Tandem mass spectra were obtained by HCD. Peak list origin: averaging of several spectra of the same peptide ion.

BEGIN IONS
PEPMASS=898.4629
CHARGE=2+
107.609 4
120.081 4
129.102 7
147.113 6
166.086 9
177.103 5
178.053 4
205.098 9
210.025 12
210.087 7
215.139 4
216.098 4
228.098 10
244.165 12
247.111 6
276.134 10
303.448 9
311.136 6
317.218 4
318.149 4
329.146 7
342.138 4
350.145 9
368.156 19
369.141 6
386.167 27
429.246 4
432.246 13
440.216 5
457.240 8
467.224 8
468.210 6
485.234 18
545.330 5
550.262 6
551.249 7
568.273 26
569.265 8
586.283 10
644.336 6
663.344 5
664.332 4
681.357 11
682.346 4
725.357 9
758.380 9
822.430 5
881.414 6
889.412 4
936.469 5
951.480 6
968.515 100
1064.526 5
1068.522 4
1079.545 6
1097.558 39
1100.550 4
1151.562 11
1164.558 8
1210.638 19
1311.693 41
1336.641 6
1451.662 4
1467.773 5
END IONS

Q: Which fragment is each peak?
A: 147.113 y1 +K, 244.165 y2 +P, 429.246 y4 +NA, 644.336 y6 +SQ, 758.380 y7 +N, 968.515 y9 +PI, 1097.558 y10 +E, 1210.638 y11 +L, 1311.693 y12 +T, 1467.773 y14 +GV, 228.098 b2 +[+42.0106]-AN, 329.146 b3 +T, 386.167 b4 +G, 485.234 b5 +V, 586.283 b6 +T, 129.102 y1-H2O, 951.480 y9-NH3, 1079.545 y10-H2O, 210.087 b2-H2O, 311.136 b3-H2O, 368.156 b4-H2O, 369.141 b4-NH3, 467.224 b5-H2O, 468.210 b5-NH3, 568.273 b6-H2O, 681.357 b7-H2O, 682.346 b7-NH3, 457.240 a5, 215.139 internal TL, 216.098 internal NT

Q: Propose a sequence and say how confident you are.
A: [+42.0106]-ANTGVTLEPINSQNAPK (confidence 99%)

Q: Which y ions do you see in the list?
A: y1, y2, y4, y6, y7, y9, y10, y11, y12 and y14.